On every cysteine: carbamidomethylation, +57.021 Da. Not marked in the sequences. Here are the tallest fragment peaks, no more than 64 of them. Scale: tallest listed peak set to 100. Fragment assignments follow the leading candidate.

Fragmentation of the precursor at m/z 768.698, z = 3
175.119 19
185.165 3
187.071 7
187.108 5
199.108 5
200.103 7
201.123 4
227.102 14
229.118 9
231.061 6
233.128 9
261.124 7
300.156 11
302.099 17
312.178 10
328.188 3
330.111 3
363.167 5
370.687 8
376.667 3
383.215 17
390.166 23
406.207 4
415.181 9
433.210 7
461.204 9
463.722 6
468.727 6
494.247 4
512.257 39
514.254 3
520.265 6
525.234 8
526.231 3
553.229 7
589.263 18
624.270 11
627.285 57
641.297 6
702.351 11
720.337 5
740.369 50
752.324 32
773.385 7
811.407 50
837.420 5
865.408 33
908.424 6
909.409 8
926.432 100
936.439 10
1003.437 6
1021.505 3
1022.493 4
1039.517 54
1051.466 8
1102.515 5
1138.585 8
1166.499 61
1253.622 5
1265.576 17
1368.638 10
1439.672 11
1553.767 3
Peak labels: 175.119 = y1, 312.178 = y2, 383.215 = y3, 512.257 = y4, 627.285 = y5, 740.369 = y6, 370.687 = y6(2+), 811.407 = y7, 406.207 = y7(2+), 926.432 = y8, 463.722 = y8(2+), 1039.517 = y9, 520.265 = y9(2+), 1138.585 = y10, 1253.622 = y11, 1368.638 = y12, 1439.672 = y13, 720.337 = y13(2+), 1022.493 = y18(2+), 261.124 = b2, 390.166 = b3, 553.229 = b4, 624.270 = b5, 752.324 = b6, 865.408 = b7, 936.439 = b8, 1051.466 = b9, 1166.499 = b10, 1265.576 = b11, 494.247 = y4-H2O, 908.424 = y8-H2O, 909.409 = y8-NH3, 1021.505 = y9-H2O, 233.128 = a2, 525.234 = a4, 187.071 = AD internal, 199.108 = PE-CO internal, 200.103 = AQ internal, 201.123 = LD-CO internal, 227.102 = PE internal, 229.118 = LD internal, 231.061 = DD internal, 300.156 = IAD internal, 302.099 = ADD internal, 328.188 = DVL internal, 363.167 = YAQ internal, 415.181 = IADD internal, 461.204 = PEYA internal, 589.263 = PEYAQ internal, 702.351 = PEYAQI internal
Peptide call: YPEYAQIADDVLDALDEAHR
Conf.: 0.85
Other contenders: PYEYAQIADDVLDALDEAHR [0.15]
Explained intensity: 93% | Bonds covered: 18 of 19 | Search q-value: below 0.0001

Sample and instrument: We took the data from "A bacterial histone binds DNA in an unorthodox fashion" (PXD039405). Recorded for this sample: organism: Bdellovibrio bacteriovorus; material: cells; extract: whole cell extract; method: Q Exactive, HCD, 120 min gradient. Protease used: trypsin. How were the ions fragmented? By HCD.